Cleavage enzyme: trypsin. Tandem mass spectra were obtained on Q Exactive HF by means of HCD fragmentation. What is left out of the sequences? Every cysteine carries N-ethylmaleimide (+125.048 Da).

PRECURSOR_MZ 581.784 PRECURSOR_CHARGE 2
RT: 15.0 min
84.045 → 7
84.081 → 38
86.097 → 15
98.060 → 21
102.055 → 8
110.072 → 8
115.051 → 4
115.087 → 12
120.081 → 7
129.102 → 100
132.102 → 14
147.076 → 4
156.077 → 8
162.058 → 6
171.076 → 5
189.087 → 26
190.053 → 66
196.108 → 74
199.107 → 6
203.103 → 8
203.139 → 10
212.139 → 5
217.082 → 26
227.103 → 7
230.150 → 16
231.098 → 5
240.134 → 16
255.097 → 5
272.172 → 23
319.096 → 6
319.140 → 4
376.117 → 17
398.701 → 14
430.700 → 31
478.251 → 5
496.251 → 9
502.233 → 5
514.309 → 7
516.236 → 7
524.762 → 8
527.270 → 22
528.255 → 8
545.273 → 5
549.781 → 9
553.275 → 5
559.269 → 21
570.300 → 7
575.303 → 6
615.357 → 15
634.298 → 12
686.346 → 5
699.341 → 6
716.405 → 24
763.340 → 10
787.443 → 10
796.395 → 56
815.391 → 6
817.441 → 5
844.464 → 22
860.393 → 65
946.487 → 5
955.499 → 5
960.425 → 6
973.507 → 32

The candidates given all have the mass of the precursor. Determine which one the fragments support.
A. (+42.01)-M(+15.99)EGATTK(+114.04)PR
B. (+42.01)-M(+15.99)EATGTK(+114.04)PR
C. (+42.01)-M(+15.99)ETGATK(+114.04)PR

Candidate A, (+42.01)-M(+15.99)EGATTK(+114.04)PR. Tally of matched b and y ions: 10 for A, 7 for B and 7 for C.

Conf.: 90%
Assigned peaks:
m/z 84.045: E-H2O immonium
m/z 102.055: E immonium
m/z 162.058: a1
m/z 190.053: b1
m/z 255.097: b2-CH4SO
m/z 272.172: y2
m/z 319.096: b2
m/z 376.117: b3
m/z 478.251: y8-H2O++
m/z 514.309: y3
m/z 549.781: parent-CH4SO++
m/z 615.357: y4
m/z 716.405: y5
m/z 787.443: y6
m/z 844.464: y7
m/z 955.499: y8-H2O
m/z 973.507: y8